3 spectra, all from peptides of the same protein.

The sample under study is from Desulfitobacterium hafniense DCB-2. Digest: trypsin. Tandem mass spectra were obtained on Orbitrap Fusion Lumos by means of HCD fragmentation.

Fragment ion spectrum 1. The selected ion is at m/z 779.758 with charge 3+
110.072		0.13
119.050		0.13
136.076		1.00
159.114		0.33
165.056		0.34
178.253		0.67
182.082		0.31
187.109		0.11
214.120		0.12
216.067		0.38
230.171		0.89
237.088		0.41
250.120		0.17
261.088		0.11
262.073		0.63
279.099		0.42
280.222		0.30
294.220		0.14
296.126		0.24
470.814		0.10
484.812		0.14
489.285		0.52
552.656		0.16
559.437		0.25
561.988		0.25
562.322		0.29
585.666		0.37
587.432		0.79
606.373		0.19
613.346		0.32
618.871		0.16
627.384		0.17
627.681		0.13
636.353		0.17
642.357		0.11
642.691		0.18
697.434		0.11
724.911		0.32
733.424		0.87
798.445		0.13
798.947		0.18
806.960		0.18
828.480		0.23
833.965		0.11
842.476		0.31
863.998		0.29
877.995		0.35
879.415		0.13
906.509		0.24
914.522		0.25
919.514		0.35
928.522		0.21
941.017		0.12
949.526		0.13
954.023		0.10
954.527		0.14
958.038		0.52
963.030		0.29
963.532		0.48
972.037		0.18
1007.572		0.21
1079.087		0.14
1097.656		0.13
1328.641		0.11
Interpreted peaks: 182.082 -> y1 +Y | 296.126 -> y2 +N | 587.432 -> b1 +[TMT6plex]-K[TMT6plex] | 294.220 -> b1^2 | 484.812 -> b4^2 +PFH | 1097.656 -> b5 +E | 627.384 -> b6^2 +R | 733.424 -> b8^2 +PD | 806.960 -> b9^2 +F | 842.476 -> b10^2 +A | 877.995 -> b11^2 +A | 928.522 -> b12^2 +T | 972.037 -> b13^2 +S | 279.099 -> y2-17 | 618.871 -> b6-17^2 | 724.911 -> b8-17^2 | 798.445 -> b9-17^2 | 833.965 -> b10-17^2 | 919.514 -> b12-18^2 | 963.030 -> b13-18^2 | 963.532 -> b13-17^2 | 559.437 -> a1 | 159.114 -> SV-28 internal | 187.109 -> SV internal | 214.120 -> VN internal | 110.072 -> H immonium | 136.076 -> Y immonium | 230.171 -> intact tag | 798.947 -> b9-17^2 M+1
Candidate peptides:
1) [TMT6plex]-K[TMT6plex]PFHERPDFAATSVNY, secure

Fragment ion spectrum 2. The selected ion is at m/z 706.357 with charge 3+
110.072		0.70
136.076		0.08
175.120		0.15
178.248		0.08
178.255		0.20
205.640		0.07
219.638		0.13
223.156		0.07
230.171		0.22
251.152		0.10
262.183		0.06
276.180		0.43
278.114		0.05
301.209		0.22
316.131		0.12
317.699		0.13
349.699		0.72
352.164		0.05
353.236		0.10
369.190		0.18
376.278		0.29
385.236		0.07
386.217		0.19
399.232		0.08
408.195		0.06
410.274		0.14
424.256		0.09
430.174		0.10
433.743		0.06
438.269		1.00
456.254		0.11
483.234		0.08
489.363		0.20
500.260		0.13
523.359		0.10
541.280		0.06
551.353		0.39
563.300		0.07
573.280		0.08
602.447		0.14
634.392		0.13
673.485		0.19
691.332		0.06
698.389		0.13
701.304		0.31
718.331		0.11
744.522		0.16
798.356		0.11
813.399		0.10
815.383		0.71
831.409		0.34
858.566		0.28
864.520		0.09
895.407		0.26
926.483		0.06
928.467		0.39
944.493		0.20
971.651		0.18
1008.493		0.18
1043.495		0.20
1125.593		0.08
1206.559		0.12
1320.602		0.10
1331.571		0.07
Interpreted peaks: 175.120 -> y1 +R | 386.217 -> y3 +PN | 500.260 -> y4 +N | 718.331 -> y5 +W[Dioxidation] | 815.383 -> y6 +P | 408.195 -> y6^2 | 928.467 -> y7 +L | 1043.495 -> y8 +D | 1206.559 -> y9 +Y | 1320.602 -> y10 +N | 301.209 -> b1 +[TMT6plex]-A | 438.269 -> b2 +H | 219.638 -> b2^2 | 551.353 -> b3 +L | 276.180 -> b3^2 | 698.389 -> b4 +M[Oxidation] | 349.699 -> b4^2 | 399.232 -> b5^2 +V | 456.254 -> b6^2 +N | 369.190 -> y3-17 | 483.234 -> y4-17 | 701.304 -> y5-17 | 798.356 -> y6-17 | 634.392 -> b4-64 | 1125.593 -> b8-64 | 410.274 -> a2 | 523.359 -> a3 | 223.156 -> HL-28 internal | 251.152 -> HL internal | 278.114 -> NY internal | 316.131 -> PW[Dioxidation] internal | 430.174 -> PW[Dioxidation]N internal | 110.072 -> H immonium | 136.076 -> Y immonium | 230.171 -> intact tag
Candidate peptides:
1) [TMT6plex]-AHLM[Oxidation]VNYDLPW[Dioxidation]NPNR, probable

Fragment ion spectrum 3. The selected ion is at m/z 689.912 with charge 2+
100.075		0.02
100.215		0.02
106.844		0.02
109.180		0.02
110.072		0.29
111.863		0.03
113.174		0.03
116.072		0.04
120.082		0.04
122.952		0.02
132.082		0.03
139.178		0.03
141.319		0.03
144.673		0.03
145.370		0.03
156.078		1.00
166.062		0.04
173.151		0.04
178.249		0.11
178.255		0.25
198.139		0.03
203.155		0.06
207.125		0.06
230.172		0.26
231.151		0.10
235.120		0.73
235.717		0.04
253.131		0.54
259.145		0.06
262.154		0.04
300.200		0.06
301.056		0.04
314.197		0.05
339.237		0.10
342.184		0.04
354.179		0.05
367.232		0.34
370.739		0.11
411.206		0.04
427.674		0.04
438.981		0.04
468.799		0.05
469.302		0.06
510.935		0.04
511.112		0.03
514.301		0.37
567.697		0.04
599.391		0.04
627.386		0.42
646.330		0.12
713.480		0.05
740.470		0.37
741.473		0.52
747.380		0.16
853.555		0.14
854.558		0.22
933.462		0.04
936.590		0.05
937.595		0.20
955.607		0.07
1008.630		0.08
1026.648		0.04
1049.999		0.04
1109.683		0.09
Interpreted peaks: 156.078 -> y1 +H | 253.131 -> y2 +P | 354.179 -> y3 +T | 367.232 -> b1 +[TMT6plex]-H | 514.301 -> b2 +F | 627.386 -> b3 +L | 740.470 -> b4 +L | 853.555 -> b5 +L | 235.120 -> y2-18 | 936.590 -> b6-18 | 468.799 -> b6-18^2 | 339.237 -> a1 | 599.391 -> a3 | 110.072 -> H immonium | 120.082 -> F immonium | 230.172 -> intact tag
Candidate peptides:
1) [TMT6plex]-HFLLLTATPH, secure

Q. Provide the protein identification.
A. Helicase domain protein (Dhaf_0637, B8FV56).

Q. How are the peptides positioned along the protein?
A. HFLLLTATPH (262-271), AHLMVNYDLPWNPNR (571-585), KPFHERPDFAATSVNY (1137-1152).

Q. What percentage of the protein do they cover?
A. Residues covered: 41; residues in the protein: 1168; coverage: 4%.